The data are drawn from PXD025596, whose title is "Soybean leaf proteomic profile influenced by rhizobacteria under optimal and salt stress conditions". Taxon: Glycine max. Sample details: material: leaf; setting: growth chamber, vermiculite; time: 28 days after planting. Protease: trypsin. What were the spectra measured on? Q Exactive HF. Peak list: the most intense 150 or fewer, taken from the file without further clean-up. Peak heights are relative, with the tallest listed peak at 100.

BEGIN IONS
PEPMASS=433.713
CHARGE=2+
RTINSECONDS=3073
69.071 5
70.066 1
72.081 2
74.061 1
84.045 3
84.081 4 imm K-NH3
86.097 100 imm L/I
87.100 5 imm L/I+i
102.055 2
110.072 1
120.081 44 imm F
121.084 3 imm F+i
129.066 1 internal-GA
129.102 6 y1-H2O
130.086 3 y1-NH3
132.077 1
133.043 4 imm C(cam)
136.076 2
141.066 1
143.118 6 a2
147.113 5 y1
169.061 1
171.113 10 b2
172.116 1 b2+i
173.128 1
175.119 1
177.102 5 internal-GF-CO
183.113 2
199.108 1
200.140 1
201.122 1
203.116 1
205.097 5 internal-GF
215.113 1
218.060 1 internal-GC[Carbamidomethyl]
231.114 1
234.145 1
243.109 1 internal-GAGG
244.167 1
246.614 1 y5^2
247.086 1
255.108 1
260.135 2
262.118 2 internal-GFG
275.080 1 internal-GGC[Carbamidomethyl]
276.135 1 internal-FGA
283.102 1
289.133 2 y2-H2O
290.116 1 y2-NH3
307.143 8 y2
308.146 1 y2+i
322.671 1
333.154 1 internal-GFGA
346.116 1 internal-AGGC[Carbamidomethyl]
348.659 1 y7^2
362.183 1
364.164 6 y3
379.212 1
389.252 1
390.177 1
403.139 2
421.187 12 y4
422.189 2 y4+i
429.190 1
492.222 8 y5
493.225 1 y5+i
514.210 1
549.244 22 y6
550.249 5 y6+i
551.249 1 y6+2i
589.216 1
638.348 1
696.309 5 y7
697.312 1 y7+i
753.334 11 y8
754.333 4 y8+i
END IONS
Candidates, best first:
1) IGFGAGGC[Carbamidomethyl]K [99%]
Mods: carbamidomethylation on C8
Elemental formula: C37H59N11O11S
Explained intensity: 90%
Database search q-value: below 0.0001
Order taken from the database: none